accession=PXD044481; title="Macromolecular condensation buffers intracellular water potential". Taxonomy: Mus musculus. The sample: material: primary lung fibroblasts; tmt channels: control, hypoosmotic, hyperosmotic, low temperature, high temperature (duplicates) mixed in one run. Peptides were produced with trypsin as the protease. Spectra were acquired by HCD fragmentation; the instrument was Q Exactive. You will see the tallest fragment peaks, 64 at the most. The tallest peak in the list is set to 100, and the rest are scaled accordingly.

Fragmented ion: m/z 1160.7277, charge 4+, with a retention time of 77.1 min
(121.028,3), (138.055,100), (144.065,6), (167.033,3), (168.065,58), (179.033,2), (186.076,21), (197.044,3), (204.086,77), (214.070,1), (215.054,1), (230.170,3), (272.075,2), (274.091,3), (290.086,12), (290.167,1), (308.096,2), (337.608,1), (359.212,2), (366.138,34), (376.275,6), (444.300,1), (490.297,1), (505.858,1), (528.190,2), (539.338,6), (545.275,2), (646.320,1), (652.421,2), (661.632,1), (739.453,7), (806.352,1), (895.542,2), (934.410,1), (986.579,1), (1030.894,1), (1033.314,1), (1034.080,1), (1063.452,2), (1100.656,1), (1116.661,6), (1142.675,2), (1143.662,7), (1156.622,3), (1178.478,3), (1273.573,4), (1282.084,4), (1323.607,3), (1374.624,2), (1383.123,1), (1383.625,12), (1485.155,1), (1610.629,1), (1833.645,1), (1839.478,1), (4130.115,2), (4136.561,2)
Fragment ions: y1+ +K[+229.1629] 376.275; y2+ +Y 539.338; y3+ +L 652.421; y4+ +S 739.453; y6+ +GV 895.542; y8+ +TC[+57.0215] 1156.622; b1+ +[+229.1629]-E 359.212; b3+ +GE 545.275; b4+ +T 646.320; b5+ +C[+57.0215] 806.352; b7+ +GA 934.410; b8+ +E 1063.452; b9+ +D 1178.478; oxonium HexNAc fragment 138.055; oxonium HexNAc fragment 144.065; oxonium HexNAc-2H2O 168.065; oxonium HexNAc-H2O 186.076; oxonium HexNAc 204.086; oxonium NeuGc-H2O 290.086; oxonium NeuGc 308.096; oxonium HexHexNAc 366.138; oxonium Hex2HexNAc 528.190; Y0++ 1282.084; Y1++ 1383.625; Y2++ 1485.155; tag ion 230.170
Best match: [+229.1629]-EGETC[+57.0215]GAEDN[+2074.7094]DTC[+57.0215]GVSLYK[+229.1629] isolated at M+2 (fairly confident)
Formula: C177[13C]8H295N31[15N]2O99S2
Cleavages seen: 13 of 18
Species: Mus musculus
Precursor neutral mass: 4638.882 Da (M+2 peak)